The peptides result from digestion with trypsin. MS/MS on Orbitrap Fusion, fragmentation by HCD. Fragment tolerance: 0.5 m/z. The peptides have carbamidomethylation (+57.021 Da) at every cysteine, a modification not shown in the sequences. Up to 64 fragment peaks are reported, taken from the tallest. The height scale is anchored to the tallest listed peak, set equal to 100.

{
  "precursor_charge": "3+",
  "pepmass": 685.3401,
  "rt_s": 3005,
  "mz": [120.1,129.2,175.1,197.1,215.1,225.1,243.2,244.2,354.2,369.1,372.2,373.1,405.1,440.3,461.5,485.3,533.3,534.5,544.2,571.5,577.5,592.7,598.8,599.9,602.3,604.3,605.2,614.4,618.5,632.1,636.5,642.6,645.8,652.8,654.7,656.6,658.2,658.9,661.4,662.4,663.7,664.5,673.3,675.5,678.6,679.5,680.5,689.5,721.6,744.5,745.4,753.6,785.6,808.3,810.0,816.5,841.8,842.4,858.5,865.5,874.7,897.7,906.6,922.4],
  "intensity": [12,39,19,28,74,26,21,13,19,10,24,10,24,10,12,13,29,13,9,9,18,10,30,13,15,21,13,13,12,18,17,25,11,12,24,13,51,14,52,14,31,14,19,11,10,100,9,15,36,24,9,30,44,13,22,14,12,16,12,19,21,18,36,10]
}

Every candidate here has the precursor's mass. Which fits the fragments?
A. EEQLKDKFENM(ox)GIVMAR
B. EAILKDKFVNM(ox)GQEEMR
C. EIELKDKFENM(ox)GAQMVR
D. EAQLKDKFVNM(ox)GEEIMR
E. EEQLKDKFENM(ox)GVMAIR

Result: C, EIELKDKFENM(ox)GAQMVR. Per candidate, the matched b and y ions number 4 for A, 3 for B, 17 for C, 4 for D and 4 for E.

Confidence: 0.99
Fragment assignments: 679.5 = prec-H2O+++; 215.1 = a_2; 661.4 = y_6; 785.6 = y_13++; 721.6 = y_12++; 906.6 = y_15++; 663.7 = y_11++; 533.3 = y_4; 225.1 = b_2-H2O; 372.2 = b_3; 604.3 = y_5; 243.2 = b_2; 354.2 = b_3-H2O; 175.1 = y_1; 842.4 = y_14++; 816.5 = b_14-H2O++; 662.4 = y_6 iso1; 808.3 = y_7; 485.3 = b_4; 534.5 = y_4 iso1; 120.1 = imm(F); 922.4 = y_8